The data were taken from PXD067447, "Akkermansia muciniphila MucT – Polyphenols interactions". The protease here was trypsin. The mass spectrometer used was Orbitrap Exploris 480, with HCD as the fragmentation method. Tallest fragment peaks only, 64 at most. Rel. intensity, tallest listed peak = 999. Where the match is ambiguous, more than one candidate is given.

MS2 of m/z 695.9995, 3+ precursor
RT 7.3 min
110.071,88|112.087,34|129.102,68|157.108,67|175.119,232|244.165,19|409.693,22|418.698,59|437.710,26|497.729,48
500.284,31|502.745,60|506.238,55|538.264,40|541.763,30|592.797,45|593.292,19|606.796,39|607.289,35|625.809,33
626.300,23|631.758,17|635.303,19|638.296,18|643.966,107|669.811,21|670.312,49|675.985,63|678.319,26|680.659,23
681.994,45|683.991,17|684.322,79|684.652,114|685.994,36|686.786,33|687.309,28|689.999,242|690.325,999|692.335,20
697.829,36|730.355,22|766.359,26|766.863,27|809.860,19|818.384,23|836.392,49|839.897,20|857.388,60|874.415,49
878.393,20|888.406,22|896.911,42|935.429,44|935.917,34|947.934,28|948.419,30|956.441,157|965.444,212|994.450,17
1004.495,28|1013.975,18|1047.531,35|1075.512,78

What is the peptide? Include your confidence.
- RHNFHGSPAAHGSMMHRR (prob. 99%)

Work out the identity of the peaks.
y_1 +R = 175.119, y_5 = 730.355, y_7 +GS = 874.415, y_7^2 = 437.710, y_8^2 +H = 506.238, y_9^2 +A = 541.763, y_11^2 +PA = 625.809, y_13^2 +GS = 697.829, y_14^2 +H = 766.359, y_15^2 +F = 839.897, y_16^2 +N = 896.911, y_17^2 +H = 965.444, y_17^3 = 643.966, b_5 = 692.335, b_7 +GS = 836.392, b_7^2 = 418.698, b_9 +PA = 1004.495, b_9^2 = 502.745, b_10 +A = 1075.512, b_10^2 = 538.264, b_11^2 +H = 606.796, b_12^2 +G = 635.303, b_15^2 +SMM = 809.860, b_16^2 +H = 878.393, b_17^2 +R = 956.441, y_1-H2O = 157.108, y_7-NH3 = 857.388, y_8-NH3 = 994.450, y_8-NH3^2 = 497.729, y_16-NH3^2 = 888.406, b_7-H2O = 818.384, b_7-H2O^2 = 409.693, b_12-H2O^2 = 626.300, b_13-H2O^2 = 669.811, b_13-NH3^2 = 670.312, b_17-NH3^2 = 947.934, precursor-H2O^3 = 689.999, precursor-NH3^3 = 690.325, imm. H = 110.071, imm. R-NH3 = 112.087, y_14^2 13C = 766.863